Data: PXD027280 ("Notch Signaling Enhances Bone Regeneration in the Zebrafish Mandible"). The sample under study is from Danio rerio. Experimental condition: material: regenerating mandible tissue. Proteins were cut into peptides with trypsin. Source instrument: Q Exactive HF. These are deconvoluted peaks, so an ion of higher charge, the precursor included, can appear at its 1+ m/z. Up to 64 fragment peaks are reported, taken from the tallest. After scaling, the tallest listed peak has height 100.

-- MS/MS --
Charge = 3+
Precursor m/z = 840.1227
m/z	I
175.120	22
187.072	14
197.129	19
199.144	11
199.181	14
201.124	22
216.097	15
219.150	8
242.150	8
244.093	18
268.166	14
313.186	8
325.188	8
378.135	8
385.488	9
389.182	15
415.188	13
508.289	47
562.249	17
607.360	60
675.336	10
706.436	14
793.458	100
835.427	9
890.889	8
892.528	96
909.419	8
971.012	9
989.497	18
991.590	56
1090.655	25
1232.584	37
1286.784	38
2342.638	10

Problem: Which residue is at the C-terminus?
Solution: R = arginine.

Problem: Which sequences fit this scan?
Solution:
  DAIDFLSNINEPVVVVSVVGLYR (99%)

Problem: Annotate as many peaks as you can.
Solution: 793.458 [y7] | 892.528 [y8] | 607.360 [y5] | 991.590 [y9] | 508.289 [y4] | 1286.784 [y12] | 1232.584 [b11] | 1090.655 [y10] | 175.120 [y1] | 201.124 [internal-LS] | 197.129 [internal-PV] | 989.497 [b9] | 244.093 [internal-NE] | 562.249 [b5] | 216.097 [internal-NE-CO] | 706.436 [y6] | 187.072 [b2] | 415.188 [b4] | 199.144 [internal-VV] | 675.336 [b6]

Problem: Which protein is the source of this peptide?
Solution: Guanylate-binding protein 1 isoform X1 (gbp1, A0AC58GPQ2), residues 26 to 48.

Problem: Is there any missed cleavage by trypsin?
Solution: It has none.